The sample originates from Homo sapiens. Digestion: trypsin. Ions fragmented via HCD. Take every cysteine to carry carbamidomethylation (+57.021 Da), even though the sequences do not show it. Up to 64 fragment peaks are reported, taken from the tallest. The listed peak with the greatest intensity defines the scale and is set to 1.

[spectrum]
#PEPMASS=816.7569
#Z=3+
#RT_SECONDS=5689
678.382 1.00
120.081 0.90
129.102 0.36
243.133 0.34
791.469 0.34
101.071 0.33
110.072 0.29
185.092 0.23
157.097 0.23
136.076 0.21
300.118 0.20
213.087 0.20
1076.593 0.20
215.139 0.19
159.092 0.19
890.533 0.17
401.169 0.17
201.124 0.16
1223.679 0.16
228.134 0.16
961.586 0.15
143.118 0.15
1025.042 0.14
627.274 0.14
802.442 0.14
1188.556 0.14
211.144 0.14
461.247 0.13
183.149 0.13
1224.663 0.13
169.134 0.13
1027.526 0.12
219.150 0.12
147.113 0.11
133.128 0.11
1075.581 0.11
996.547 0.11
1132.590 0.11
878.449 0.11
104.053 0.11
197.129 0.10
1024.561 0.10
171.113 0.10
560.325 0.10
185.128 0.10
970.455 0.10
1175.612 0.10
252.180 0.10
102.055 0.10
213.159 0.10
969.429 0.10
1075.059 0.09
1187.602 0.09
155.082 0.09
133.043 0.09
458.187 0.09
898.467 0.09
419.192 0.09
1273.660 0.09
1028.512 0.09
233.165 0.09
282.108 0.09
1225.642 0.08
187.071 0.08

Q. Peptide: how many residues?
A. 22 residues.

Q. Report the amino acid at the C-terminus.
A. Lysine [K].

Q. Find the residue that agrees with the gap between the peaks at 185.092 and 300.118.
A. Observed 115.026, residue mass 115.027, matched to aspartate (D).

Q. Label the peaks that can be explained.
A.
mz,ion
147.113,y1
678.382,y6
791.469,y7
890.533,y8
961.586,y9
1076.593,y10
1223.679,y11
1024.561,y18^2
1075.059,y19^2
1132.590,y20^2
185.092,b2
300.118,b3
401.169,b4
458.187,b5
969.429,b9
129.102,y1-18
282.108,b3-18
157.097,a2
143.118,internal AV-28
155.082,internal GP
171.113,internal AV
183.149,internal LP-28
187.071,internal DA
197.129,internal TL-18
211.144,internal LP
213.087,internal PD
213.159,internal VL
215.139,internal TL
419.192,internal PGYT
101.071,imm. Q
120.081,imm. F
136.076,imm. Y
159.092,imm. W

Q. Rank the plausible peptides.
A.
1. SPDTGPDWLKQFDAVLPGYTLK (0.99)

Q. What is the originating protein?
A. Histone-lysine N-methyltransferase 2D (KMT2D, O14686), residues 4849 to 4870.

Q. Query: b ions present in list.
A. b2, b3, b4, b5 and b9.